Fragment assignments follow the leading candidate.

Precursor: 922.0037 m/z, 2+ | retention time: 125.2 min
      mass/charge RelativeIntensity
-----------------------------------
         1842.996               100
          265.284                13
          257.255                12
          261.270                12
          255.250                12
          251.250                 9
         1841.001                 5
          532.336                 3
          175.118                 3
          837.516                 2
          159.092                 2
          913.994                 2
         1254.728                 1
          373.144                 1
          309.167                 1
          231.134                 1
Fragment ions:
175.118,y1 +R
532.336,b2 +(+304.21)-NL
1254.728,b8
1842.996,prec
159.092,W immonium
Sequence: (+304.21)-NLPQTPWIIDGER
Certainty: highly likely
Elemental formula: C77[13C]7H132N20[15N]2O24 | Mass error: -1.7 ppm | Matched intensity: 61% | Bonds covered: 3 of 12 | Precursor neutral mass: 1841.993 Da

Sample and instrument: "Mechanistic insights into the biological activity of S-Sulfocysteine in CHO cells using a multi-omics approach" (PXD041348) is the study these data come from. Source species: Cricetulus griseus. Conditions of this sample: run type: fraction series; strain: CHO-K1 GS; material: cells; extract: tryptic peptides, high pH reversed-phase fraction; fraction: fraction 3. Protein digestion was performed with trypsin. Data acquired on timsTOF Pro.